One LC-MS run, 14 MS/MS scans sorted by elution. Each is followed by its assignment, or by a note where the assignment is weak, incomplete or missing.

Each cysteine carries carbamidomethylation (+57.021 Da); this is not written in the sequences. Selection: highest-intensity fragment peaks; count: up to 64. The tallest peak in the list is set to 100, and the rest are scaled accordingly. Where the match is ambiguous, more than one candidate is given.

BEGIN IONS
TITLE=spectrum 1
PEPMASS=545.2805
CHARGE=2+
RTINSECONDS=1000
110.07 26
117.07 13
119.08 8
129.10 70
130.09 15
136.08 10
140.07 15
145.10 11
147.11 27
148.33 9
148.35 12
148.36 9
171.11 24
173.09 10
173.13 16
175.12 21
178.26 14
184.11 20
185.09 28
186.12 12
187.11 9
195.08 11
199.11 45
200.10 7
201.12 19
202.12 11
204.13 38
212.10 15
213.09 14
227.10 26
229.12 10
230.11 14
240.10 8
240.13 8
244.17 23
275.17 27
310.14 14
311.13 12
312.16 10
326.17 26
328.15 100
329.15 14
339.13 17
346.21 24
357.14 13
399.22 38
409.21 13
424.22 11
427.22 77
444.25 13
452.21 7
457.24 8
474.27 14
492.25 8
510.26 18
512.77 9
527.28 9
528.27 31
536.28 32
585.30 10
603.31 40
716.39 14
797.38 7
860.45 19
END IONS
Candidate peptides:
- QTGSIEQAAGK | very high
Mass error: +0.2 ppm
Intensity explained: 37%
Backbone bonds with an ion: 8 of 10
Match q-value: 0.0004
Order not shown by the fragments: Q1-T2, G3-S4
Peak annotations:
129.10: y1-H2O
130.09: y1-NH3
147.11: y1
186.12: y2-H2O
187.11: y2-NH3
200.10: int AAG
202.12: a2
204.13: y2
212.10: b2-H2O
213.09: b2-NH3
230.11: b2
275.17: y3
311.13: int EQA-H2O
329.15: int EQA
346.21: y4
357.14: b4-NH3
457.24: y5-NH3
474.27: y5
536.28: p-H2O(2+)
585.30: y6-H2O
603.31: y6
716.39: y7
797.38: b8-H2O
860.45: y9

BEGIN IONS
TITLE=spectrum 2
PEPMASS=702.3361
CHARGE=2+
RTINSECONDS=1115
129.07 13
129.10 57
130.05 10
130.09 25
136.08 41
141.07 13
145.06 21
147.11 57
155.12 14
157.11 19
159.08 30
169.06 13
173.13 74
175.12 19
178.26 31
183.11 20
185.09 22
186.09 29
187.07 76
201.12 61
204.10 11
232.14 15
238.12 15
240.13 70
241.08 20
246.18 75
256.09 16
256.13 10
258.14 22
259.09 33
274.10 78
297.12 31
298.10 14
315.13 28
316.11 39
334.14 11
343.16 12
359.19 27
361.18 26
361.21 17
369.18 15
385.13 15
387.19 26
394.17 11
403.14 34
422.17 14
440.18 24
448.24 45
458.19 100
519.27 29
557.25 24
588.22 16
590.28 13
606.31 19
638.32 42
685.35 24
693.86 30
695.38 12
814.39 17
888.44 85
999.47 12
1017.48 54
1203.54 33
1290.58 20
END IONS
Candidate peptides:
- LSGEEGQPSASDVK | very high
Mass error: +0.0 ppm
Intensity explained: 80%
Backbone bonds with an ion: 11 of 13
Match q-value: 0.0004
Order not shown by the fragments: G6-P8
Peak annotations:
129.10: y1-H2O
130.09: y1-NH3
141.07: int SA-H2O
145.06: int SG
147.11: y1
159.08: int SA
169.06: int GE-H2O
173.13: a2
183.11: b2-H2O
185.09: int PS
186.09: int GQ
187.07: int GE
201.12: b2
238.12: int PSA-H2O
240.13: b3-H2O
241.08: int EE-H2O
246.18: y2
256.09: int SGE-H2O
256.13: int PSA
258.14: b3
259.09: int EE
274.10: int SGE
297.12: int EGQ-H2O
298.10: int GEE-H2O
315.13: int EGQ
316.11: int GEE
343.16: int PSAS
359.19: a4
361.21: y3
369.18: b4-H2O
387.19: b4
403.14: int SGEE
448.24: y4
458.19: int PSASD
519.27: y5
557.25: int PSASDV
606.31: y6
685.35: y7-H2O
814.39: y8-NH3
888.44: y9
999.47: y10-H2O
1017.48: y10
1203.54: y12
1290.58: y13

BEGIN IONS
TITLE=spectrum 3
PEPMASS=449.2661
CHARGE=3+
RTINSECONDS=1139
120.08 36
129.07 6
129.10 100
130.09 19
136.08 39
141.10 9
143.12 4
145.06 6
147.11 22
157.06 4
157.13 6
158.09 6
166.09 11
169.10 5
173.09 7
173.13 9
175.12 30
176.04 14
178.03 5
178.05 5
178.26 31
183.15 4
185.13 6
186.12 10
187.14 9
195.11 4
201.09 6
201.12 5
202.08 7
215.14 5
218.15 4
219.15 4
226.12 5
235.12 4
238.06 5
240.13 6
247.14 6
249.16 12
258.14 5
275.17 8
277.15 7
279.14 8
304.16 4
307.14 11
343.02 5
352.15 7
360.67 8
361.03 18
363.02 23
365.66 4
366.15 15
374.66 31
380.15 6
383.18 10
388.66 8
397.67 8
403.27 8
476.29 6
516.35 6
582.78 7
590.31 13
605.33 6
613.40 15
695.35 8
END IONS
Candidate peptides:
- KYLAEQPLKGAK | very high
Mass error: -0.0 ppm
Intensity explained: 33%
Backbone bonds with an ion: 8 of 11
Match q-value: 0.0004
Order not shown by the fragments: K1-A4
Peak annotations:
129.10: y1-H2O
130.09: y1-NH3
136.08: imm. Y
147.11: y1
201.12: y2-NH3
218.15: y2
258.14: y3-NH3
275.17: y3
403.27: y4
476.29: b4
516.35: y5
605.33: b5
613.40: y6

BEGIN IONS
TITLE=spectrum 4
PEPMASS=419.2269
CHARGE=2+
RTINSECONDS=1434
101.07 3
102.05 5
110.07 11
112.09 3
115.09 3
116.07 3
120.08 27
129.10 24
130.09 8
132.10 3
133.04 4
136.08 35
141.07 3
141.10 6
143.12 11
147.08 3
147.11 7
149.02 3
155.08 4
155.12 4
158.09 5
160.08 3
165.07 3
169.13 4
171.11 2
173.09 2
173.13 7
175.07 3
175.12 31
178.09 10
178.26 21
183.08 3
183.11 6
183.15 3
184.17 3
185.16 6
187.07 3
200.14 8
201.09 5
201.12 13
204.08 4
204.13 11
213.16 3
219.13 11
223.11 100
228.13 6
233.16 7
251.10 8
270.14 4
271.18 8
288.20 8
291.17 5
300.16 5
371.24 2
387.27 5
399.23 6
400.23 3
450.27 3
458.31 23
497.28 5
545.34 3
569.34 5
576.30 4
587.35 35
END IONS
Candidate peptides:
- SYEAVIR | moderate
Peak annotations:
102.05: imm. E
112.09: imm. R-NH3
136.08: imm. Y
143.12: int AV-CO
158.09: y1-NH3
171.11: int AV
173.09: int EA-CO
175.12: y1
183.08: int EA-H2O
185.16: int VI-CO
201.09: int EA
213.16: int VI
223.11: a2
251.10: b2
271.18: y2-NH3
288.20: y2
300.16: int EAV
387.27: y3
458.31: y4
569.34: y5-H2O
587.35: y5

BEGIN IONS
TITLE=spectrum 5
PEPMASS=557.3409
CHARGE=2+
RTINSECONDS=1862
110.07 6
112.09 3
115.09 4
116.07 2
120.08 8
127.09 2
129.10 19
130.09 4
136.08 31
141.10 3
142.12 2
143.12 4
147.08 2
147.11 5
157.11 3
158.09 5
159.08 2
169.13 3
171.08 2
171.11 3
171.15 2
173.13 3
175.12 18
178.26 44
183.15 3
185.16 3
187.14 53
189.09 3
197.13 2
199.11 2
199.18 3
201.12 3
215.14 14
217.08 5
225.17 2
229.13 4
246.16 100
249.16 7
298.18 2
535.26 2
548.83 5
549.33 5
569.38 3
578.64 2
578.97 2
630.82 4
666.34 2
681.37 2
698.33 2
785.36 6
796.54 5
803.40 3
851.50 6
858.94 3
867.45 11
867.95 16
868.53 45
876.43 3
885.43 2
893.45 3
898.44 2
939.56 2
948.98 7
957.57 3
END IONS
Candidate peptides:
- RLSVILADAR | high
Mass error: +0.6 ppm
Intensity explained: 38%
Backbone bonds with an ion: 4 of 9
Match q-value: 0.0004
Order not shown by the fragments: L2-I5, L6-D8
Peak annotations:
112.09: imm. R-NH3
157.11: y1-H2O
158.09: y1-NH3
175.12: y1
229.13: y2-NH3
246.16: y2
548.83: p-NH3(2+)
549.33: p-NH3(2+)+i
569.38: b5
851.50: b8-NH3
868.53: b8
939.56: b9
957.57: y9

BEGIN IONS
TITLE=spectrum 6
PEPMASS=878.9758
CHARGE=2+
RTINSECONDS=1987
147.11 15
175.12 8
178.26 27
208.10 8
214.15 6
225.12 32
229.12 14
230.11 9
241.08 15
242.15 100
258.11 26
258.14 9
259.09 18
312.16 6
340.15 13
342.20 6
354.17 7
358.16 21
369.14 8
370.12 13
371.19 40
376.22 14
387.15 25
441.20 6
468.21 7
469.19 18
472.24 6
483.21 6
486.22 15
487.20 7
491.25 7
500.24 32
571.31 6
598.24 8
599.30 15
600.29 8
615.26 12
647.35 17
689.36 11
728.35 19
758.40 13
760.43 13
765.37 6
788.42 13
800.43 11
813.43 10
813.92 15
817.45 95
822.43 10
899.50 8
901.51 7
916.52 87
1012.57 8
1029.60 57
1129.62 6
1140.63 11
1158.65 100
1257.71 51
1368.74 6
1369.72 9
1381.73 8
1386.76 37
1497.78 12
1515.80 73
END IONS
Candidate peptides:
- IQEEVEIVGLRDTQK | very high
Mass error: +0.2 ppm
Intensity explained: 86%
Backbone bonds with an ion: 13 of 14
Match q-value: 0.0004
Order not shown by the fragments: T13-Q14
Peak annotations:
147.11: y1
214.15: a2
225.12: b2-NH3
229.12: int EV
230.11: int TQ
241.08: int EE-H2O
242.15: b2
258.11: int QE
258.14: y2-NH3
259.09: int EE
340.15: int EEV-H2O
342.20: int VEI
354.17: b3-NH3
358.16: int EEV
369.14: int QEE-H2O
371.19: b3
376.22: y3
387.15: int QEE
472.24: a4
483.21: b4-NH3
486.22: int QEEV
487.20: int EEVE
491.25: y4
500.24: b4
571.31: y10-NH3(2+)
599.30: b5
647.35: y5
728.35: b6
758.40: y13(2+)
760.43: y6
800.43: y7-NH3
813.43: y14-H2O(2+)
813.92: y14-NH3(2+)
817.45: y7
822.43: y14(2+)
899.50: y8-NH3
916.52: y8
1029.60: y9
1140.63: y10-H2O
1158.65: y10
1257.71: y11
1368.74: y12-H2O
1381.73: b12
1386.76: y12
1497.78: y13-H2O
1515.80: y13

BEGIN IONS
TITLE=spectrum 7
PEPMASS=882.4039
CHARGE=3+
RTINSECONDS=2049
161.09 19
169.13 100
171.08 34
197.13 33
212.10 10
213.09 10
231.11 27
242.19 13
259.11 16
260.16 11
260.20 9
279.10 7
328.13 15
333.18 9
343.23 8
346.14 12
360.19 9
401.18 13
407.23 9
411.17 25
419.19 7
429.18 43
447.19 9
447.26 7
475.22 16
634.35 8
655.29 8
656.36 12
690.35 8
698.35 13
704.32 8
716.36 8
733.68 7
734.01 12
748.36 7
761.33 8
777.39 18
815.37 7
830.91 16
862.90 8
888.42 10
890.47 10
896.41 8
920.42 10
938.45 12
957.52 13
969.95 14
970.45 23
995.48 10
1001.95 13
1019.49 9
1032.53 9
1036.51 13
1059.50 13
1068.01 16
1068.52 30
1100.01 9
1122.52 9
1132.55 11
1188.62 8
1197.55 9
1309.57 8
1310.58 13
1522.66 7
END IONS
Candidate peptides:
- [-17.0265]-QFSTPVYDTQGNKHVM[+15.9949]DQYM[+15.9949]IK | very high
Mass error: -1.5 ppm
Intensity explained: 46%
Backbone bonds with an ion: 10 of 21
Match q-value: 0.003
Order not shown by the fragments: Q1-F2, P5-V6, T9-Q10, G11-D17, Q18-Y19, I21-K22
Peak annotations:
231.11: a2
242.19: y2-H2O
259.11: b2
260.20: y2
328.13: b3-H2O
343.23: y3-CH4SO
346.14: b3
360.19: int PVY
407.23: y3
419.19: a4
429.18: b4-H2O
447.19: b4
475.22: int PVYD
634.35: y5-CH4SO
698.35: y5
704.32: int PVYDTQ
716.36: y12-CH4SO(2+)
748.36: y12(2+)
830.91: y14-CH4SO(2+)
862.90: y14(2+)
888.42: y15-CH4SO(2+)
896.41: y7-CH4SO
920.42: y15(2+)
969.95: y16-CH4SO(2+)
970.45: y16-CH4SO(2+)+i
995.48: y8-CH4SO
1001.95: y16(2+)
1068.01: y18-CH4SO(2+)
1068.52: y18-CH4SO(2+)+i
1100.01: y18(2+)
1132.55: y9-CH4SO

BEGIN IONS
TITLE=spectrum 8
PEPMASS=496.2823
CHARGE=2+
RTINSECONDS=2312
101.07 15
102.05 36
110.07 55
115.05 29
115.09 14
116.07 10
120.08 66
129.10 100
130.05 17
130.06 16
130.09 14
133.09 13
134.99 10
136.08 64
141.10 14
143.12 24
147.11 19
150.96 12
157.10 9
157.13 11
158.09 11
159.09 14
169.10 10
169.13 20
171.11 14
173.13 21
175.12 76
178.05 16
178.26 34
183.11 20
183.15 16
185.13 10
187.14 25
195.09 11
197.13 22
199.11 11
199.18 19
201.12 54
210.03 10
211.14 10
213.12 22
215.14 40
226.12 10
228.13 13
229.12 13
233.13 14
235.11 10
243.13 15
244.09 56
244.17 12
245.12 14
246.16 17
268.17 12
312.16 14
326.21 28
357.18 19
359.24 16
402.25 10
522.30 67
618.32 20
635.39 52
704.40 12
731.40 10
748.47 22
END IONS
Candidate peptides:
- GGELLYLAR | very high
Mass error: +0.2 ppm
Intensity explained: 31%
Backbone bonds with an ion: 7 of 8
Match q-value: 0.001
Order not shown by the fragments: none
Peak annotations:
102.05: imm. E
115.05: b2
136.08: imm. Y
158.09: y1-NH3
175.12: y1
244.09: b3
246.16: y2
357.18: b4
359.24: y3
522.30: y4
635.39: y5
748.47: y6

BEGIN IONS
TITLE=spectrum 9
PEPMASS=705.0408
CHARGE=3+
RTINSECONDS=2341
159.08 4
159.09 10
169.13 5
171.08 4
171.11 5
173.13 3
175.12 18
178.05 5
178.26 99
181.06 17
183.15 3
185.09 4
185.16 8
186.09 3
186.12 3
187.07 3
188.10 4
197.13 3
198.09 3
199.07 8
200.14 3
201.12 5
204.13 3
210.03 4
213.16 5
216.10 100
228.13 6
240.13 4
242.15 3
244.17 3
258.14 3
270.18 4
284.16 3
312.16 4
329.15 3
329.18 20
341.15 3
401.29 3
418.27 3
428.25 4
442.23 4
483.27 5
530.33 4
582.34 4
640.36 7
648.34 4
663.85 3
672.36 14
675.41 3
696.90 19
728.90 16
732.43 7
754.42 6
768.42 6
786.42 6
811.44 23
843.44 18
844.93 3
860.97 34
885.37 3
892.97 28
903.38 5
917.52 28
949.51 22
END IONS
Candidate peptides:
- SQIVNDLPLGRNM[+15.9949]EELIR | very high
Mass error: +0.4 ppm
Intensity explained: 63%
Backbone bonds with an ion: 9 of 17
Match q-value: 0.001
Order not shown by the fragments: S1-Q2, P8-E14
Peak annotations:
171.11: int LG
175.12: y1
185.16: int IV-CO
188.10: a2
198.09: b2-H2O
199.07: b2-NH3
213.16: int IV
216.10: b2
242.15: int QI
312.16: b3-NH3
329.15: int VND
329.18: b3
401.29: y3
428.25: b4
442.23: int IVND
530.33: y4
640.36: y11-CH4SO(2+)
663.85: y11-NH3(2+)
672.36: y11(2+)
696.90: y12-CH4SO(2+)
728.90: y12(2+)
754.42: y13-CH4SO(2+)
786.42: y13(2+)
811.44: y14-CH4SO(2+)
843.44: y14(2+)
860.97: y15-CH4SO(2+)
892.97: y15(2+)
917.52: y16-CH4SO(2+)
949.51: y16(2+)

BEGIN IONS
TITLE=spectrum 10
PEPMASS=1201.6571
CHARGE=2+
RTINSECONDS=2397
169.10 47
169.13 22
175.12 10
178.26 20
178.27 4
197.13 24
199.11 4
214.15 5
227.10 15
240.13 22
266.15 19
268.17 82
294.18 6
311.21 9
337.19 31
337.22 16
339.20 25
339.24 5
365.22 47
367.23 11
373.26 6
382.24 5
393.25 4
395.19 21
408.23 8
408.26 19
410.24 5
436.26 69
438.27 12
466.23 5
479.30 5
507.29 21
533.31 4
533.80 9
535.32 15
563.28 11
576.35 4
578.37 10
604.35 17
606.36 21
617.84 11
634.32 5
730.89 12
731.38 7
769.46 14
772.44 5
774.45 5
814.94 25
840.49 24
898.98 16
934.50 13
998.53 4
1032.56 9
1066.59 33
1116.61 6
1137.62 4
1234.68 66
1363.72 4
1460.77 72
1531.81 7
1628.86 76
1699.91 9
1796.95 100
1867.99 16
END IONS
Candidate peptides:
- VAPAPVAPAPAPEPAPEAPVAEVVR | very high
Mass error: -0.4 ppm
Intensity explained: 86%
Backbone bonds with an ion: 18 of 24
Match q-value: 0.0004
Order not shown by the fragments: V1-A2, P16-E17, P19-E22
Peak annotations:
169.10: int AP
169.13: int PV-CO
175.12: y1
197.13: int PV
199.11: int PE-CO
227.10: int PE
240.13: int APA
266.15: int PAP
268.17: b3
311.21: a4
337.19: int APAP
339.20: b4
365.22: int PAPV
373.26: y3
395.19: int PAPE
408.26: a5
436.26: b5
466.23: int PAPEA
533.31: int PAPVAP
535.32: b6
563.28: int PAPAPE
578.37: a7
606.36: b7
617.84: y12(2+)
730.89: y14(2+)
769.46: y7
774.45: b9
814.94: y16(2+)
840.49: y8
898.98: y18(2+)
934.50: y19(2+)
1032.56: y21(2+)
1066.59: y10
1116.61: y23(2+)
1137.62: y11
1234.68: y12
1363.72: y13
1460.77: y14
1531.81: y15
1628.86: y16
1699.91: y17
1796.95: y18
1867.99: y19

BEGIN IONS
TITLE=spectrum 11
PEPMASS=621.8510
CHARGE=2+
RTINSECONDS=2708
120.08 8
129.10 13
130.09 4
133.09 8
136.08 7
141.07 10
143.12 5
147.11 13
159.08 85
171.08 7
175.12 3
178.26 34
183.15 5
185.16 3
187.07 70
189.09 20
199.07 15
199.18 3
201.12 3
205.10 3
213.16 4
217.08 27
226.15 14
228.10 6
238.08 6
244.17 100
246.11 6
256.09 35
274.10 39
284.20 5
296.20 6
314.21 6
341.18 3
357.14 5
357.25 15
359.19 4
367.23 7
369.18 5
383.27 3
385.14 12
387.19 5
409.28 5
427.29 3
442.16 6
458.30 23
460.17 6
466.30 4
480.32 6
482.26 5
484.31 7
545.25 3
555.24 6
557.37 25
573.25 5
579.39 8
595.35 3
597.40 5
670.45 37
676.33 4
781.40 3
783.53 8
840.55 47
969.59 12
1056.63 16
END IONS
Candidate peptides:
- DASEGLLVTLPK | very high
Mass error: +0.6 ppm
Intensity explained: 79%
Backbone bonds with an ion: 10 of 11
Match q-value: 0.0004
Order not shown by the fragments: D1-A2
Peak annotations:
129.10: y1-H2O
130.09: y1-NH3
147.11: y1
159.08: a2
185.16: int LV-CO
187.07: b2
189.09: int SE-CO
199.07: int SE-H2O
201.12: int VT
213.16: int LV
217.08: int SE
226.15: y2-H2O
244.17: y2
246.11: a3
256.09: b3-H2O
274.10: b3
284.20: int GLL
296.20: int LVT-H2O
314.21: int LVT
357.25: y3
383.27: y7-H2O(2+)
385.14: b4-H2O
387.19: int SEGL
427.29: int LLVT
442.16: b5-H2O
458.30: y4
460.17: b5
545.25: a6
555.24: b6-H2O
557.37: y5
573.25: b6
670.45: y6
783.53: y7
840.55: y8
969.59: y9
1056.63: y10

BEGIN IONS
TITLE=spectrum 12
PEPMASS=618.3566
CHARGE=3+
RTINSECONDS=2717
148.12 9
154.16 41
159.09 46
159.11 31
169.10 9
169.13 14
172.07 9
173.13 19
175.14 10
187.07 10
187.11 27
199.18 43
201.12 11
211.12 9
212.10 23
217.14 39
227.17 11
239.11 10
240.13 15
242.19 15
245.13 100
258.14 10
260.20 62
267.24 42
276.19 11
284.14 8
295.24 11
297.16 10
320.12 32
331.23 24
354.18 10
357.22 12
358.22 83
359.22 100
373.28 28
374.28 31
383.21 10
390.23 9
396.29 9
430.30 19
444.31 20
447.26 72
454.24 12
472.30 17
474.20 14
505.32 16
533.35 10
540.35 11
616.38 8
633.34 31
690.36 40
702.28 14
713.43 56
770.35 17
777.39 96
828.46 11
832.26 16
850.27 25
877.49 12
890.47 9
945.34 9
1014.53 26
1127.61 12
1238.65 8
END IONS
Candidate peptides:
- VSLGLKQLGEDPWVAIK | very high
Mass error: +1.2 ppm
Intensity explained: 26%
Backbone bonds with an ion: 10 of 16
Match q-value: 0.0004
Order not shown by the fragments: L3-Q7, G9-E10, I16-K17
Peak annotations:
159.09: imm. W
159.11: a2
169.10: b2-H2O
187.11: b2
240.13: int SLG-H2O
242.19: y2-H2O
258.14: int SLG
260.20: y2
331.23: y3
383.21: int PWV
430.30: y4
454.24: int PWVA
616.38: y5
713.43: y6
828.46: y7
877.49: y16(2+)
1014.53: y9
1127.61: y10
1238.65: y11-NH3

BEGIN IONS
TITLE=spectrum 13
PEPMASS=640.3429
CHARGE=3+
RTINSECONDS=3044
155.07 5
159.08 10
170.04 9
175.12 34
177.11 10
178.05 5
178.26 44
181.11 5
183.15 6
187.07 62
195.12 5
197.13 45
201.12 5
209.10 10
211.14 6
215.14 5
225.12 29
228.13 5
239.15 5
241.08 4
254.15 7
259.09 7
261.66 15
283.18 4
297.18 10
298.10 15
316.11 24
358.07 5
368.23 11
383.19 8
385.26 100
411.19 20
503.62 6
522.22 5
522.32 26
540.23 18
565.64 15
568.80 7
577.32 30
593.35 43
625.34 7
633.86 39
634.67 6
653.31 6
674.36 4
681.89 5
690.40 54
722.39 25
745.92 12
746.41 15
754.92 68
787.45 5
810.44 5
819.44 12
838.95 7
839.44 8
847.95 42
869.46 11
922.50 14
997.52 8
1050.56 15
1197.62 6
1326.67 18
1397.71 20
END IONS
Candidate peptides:
- [-17.0265]-QLGEELLRQFEAHPLR | very high
Mass error: +0.4 ppm
Intensity explained: 89%
Backbone bonds with an ion: 13 of 15
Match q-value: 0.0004
Order not shown by the fragments: Q1-L2, P14-L15
Peak annotations:
159.08: int GE-CO
175.12: y1
181.11: int AH-CO
183.15: int PL-CO
187.07: int GE
197.13: a2
209.10: int AH
211.14: int PL
225.12: b2
241.08: int EE-H2O
254.15: a3
259.09: int EE
261.66: y4(2+)
297.18: y5(2+)
298.10: int GEE-H2O
316.11: int GEE
368.23: y3-NH3
383.19: a4
385.26: y3
411.19: b4
522.22: b5-H2O
522.32: y4
540.23: b5
565.64: y14(3+)
568.80: y9-NH3(2+)
577.32: y9(2+)
593.35: y5
625.34: y10-NH3(2+)
633.86: y10(2+)
634.67: p-NH3(3+)
653.31: b6
681.89: y11-NH3(2+)
690.40: y11(2+)
722.39: y6
745.92: y12-H2O(2+)
746.41: y12-NH3(2+)
754.92: y12(2+)
810.44: y13-H2O(2+)
819.44: y13(2+)
838.95: y14-H2O(2+)
839.44: y14-NH3(2+)
847.95: y14(2+)
869.46: y7
922.50: b8
997.52: y8
1050.56: b9
1197.62: b10
1326.67: b11
1397.71: b12

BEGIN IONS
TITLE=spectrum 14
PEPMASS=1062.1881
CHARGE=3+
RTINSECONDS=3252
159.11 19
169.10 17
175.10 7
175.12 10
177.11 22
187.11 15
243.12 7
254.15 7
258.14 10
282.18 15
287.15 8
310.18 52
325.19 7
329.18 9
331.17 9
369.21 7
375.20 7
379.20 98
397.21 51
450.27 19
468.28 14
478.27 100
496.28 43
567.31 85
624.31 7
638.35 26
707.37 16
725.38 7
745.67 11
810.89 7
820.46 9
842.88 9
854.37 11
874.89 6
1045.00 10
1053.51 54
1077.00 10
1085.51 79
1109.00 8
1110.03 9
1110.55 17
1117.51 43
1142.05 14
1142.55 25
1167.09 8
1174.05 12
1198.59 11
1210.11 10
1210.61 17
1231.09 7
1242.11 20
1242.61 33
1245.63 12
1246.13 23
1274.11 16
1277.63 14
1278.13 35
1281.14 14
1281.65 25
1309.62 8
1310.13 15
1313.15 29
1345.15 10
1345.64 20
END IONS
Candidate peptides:
- [-17.0265]-QVVSVAASLIPFLEHDDANRALM[+15.9949]GSNM[+15.9949]QR | high
Mass error: -0.5 ppm
Intensity explained: 68%
Backbone bonds with an ion: 9 of 28
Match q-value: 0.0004
Order not shown by the fragments: Q1-V3, P11-Q28
Peak annotations:
159.11: int VS-CO
169.10: int VS-H2O
175.12: y1
187.11: int VS
258.14: int SVA
282.18: a3
310.18: b3
329.18: int SVAA
369.21: a4
379.20: b4-H2O
397.21: b4
468.28: a5
478.27: b5-H2O
496.28: b5
567.31: b6
624.31: int PFLEH
638.35: b7
707.37: b8-H2O
725.38: b8
820.46: b9-H2O
1085.51: y19-CH4SO(2+)
1109.00: y19-NH3(2+)
1117.51: y19(2+)
1142.05: y20-CH4SO(2+)
1142.55: y20-CH4SO(2+)+i
1174.05: y20(2+)
1242.11: y22-CH4SO(2+)
1242.61: y22-CH4SO(2+)+i
1274.11: y22(2+)
1313.15: y24-CH4SO(2+)
1345.15: y24(2+)
1345.64: y24(2+)+i

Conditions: Proteins were subjected to digestion with trypsin. The measurements used Orbitrap Fusion Lumos as the mass spectrometer and HCD for fragmentation.